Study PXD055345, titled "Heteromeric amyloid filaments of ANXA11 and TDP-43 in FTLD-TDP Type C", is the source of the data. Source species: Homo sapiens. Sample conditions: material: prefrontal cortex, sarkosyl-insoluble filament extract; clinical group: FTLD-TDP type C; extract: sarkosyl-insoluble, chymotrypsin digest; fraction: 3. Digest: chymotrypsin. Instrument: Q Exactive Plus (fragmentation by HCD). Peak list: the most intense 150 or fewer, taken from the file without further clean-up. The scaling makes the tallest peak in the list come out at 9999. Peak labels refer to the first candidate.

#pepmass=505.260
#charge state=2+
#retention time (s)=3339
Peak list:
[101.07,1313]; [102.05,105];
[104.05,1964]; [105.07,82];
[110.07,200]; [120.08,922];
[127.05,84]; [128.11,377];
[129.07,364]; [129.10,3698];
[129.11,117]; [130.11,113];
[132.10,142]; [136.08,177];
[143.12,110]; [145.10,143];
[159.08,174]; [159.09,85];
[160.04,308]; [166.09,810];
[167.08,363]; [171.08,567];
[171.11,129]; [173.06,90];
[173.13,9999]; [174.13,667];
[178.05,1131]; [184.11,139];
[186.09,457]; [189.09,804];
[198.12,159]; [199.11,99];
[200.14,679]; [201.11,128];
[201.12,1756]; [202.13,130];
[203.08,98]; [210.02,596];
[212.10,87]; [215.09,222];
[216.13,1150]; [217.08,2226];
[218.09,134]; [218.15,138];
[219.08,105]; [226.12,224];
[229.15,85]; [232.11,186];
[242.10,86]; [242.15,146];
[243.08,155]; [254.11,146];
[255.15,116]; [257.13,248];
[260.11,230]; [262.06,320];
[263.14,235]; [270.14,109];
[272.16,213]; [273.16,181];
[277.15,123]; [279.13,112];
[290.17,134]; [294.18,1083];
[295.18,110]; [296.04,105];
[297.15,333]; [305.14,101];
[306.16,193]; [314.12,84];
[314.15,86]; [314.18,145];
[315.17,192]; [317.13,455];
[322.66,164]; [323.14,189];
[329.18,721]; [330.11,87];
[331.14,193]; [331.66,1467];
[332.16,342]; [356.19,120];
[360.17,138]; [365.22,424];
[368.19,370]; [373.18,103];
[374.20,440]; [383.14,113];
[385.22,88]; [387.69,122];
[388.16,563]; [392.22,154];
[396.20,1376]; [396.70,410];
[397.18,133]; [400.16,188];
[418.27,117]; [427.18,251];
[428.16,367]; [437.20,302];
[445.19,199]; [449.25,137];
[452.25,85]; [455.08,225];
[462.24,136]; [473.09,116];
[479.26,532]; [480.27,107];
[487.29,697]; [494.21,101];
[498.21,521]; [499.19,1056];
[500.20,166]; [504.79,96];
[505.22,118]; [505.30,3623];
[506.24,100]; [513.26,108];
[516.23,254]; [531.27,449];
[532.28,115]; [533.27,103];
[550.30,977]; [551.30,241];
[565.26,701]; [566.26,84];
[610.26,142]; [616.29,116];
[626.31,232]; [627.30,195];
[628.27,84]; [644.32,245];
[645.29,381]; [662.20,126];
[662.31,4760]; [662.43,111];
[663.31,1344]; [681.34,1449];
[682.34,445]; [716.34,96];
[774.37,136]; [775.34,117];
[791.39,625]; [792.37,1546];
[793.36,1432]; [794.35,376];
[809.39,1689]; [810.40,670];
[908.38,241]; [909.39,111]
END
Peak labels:
y1: 166.09
y2: 294.18
y3: 365.22
y4: 479.26
y5: 550.30
y6: 681.34
y7: 809.39
b2: 201.12
b3: 329.18
b7: 716.34
y2-NH3: 277.15
y4-NH3: 462.24
y5-NH3: 533.27
y7-NH3: 792.37
b6-NH3: 628.27
a2: 173.13
ANA internal: 257.13
NAK internal: 314.18
MAN internal: 317.13
QMA internal: 331.14
ANAK internal: 385.22
MANA internal: 388.16
QMAN internal: 445.19
imm. Q: 101.07
imm. M: 104.05
imm. F: 120.08
a2 isotope: 174.13
b2 isotope: 202.13
y2 isotope: 295.18
y4 isotope: 480.27
y5 isotope: 551.30
y6 isotope: 682.34
y7 isotope: 810.40
Putative peptide: SIQMANAKF
Confidence: 99%
Intensity explained: 39%; Backbone bonds with an ion: 7 of 8; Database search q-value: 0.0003; Protein match: Cytoplasmic dynein 1 heavy chain 1 (DYNC1H1, Q14204); Residues: 1858-1866; Taxon: Homo sapiens; Precursor neutral mass: 1008.505 Da; Order not fixed by the main ion series: S1-I2